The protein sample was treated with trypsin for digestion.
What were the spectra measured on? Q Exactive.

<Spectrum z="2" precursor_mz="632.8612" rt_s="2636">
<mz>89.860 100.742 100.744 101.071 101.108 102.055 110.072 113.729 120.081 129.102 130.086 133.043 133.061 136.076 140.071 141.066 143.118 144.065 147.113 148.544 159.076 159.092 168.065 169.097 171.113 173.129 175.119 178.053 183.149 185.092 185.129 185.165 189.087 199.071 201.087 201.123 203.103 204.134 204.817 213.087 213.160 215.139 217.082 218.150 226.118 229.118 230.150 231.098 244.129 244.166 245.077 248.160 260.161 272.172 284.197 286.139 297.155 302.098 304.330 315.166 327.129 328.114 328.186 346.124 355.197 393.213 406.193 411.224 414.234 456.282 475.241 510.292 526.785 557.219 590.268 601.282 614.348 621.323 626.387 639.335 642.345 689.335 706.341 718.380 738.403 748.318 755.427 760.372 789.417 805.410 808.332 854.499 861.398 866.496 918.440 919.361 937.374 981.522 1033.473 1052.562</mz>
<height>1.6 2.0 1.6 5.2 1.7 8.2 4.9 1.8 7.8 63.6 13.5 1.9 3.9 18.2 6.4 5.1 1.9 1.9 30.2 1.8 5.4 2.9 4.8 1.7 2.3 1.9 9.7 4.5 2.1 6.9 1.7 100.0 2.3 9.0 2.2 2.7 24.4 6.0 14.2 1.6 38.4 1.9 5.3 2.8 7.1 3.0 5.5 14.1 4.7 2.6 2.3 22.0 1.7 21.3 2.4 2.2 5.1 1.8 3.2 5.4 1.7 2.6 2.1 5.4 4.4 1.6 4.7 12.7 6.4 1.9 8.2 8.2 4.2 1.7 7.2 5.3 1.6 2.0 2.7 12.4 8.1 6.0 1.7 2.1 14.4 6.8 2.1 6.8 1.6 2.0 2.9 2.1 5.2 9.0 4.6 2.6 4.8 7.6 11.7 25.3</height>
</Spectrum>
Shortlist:
1) LVADKVEVYTK: 99%
Mass error: +0.3 ppm; Cleavages seen: 9 of 10; Precursor neutral mass: 1263.708 Da; Peptide ends: one end was not made by the enzyme; Order not fixed by the main ion series: L1-V2
Explained peaks:
101.108  K immonium
102.055  E immonium
129.102  y1-H2O
130.086  y1-NH3
136.076  Y immonium
143.118  internal-VA-CO
147.113  y1
171.113  internal-VA
185.165  a2
201.123  internal-VE-CO
213.160  b2
229.118  internal-VE
230.150  y2-H2O
244.129  internal-DK
248.160  y2
284.197  b3
286.139  internal-VAD
315.166  internal-ADK
328.186  internal-VEV
393.213  y3-H2O
411.224  y3
414.234  internal-VADK
456.282  internal-KVEV
510.292  y4
526.785  y9++
621.323  y5-H2O
626.387  b6
639.335  y5
738.403  y6
755.427  b7
854.499  b8
866.496  y7
981.522  y8
1052.562  y9